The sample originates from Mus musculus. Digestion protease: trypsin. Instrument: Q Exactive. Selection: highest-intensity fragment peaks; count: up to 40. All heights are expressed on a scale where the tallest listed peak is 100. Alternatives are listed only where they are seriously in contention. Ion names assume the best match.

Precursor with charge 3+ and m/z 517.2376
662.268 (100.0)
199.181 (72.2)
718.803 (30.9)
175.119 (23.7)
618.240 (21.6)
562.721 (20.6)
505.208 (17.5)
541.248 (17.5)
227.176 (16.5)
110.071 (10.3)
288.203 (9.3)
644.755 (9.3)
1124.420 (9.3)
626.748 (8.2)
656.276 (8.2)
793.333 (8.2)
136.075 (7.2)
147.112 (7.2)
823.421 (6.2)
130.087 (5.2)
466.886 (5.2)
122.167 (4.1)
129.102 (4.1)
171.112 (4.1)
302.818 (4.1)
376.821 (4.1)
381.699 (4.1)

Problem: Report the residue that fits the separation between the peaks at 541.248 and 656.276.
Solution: Difference 115.028, in line with aspartate (D) (residue mass 115.027).

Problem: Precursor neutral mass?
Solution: 1548.691 Da, i.e. (m/z − 1.00728) × 3.

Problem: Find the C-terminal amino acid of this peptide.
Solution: The residue is arginine (R).

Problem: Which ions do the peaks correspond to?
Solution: y1 (175.119), y4 (541.248), y5 (656.276), y6 (793.333), y8++ (505.208), y9++ (562.721), y10++ (626.748), y11++ (662.268), b2 (227.176), y10-NH3++ (618.240), a2 (199.181), immonium H (110.071)

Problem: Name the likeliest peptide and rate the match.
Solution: LLAQDSEHDHNDR (secure, 99%)

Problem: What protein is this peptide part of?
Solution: Voltage-dependent L-type calcium channel subunit beta-3 (Cacnb3, P54285), residues 459 to 471.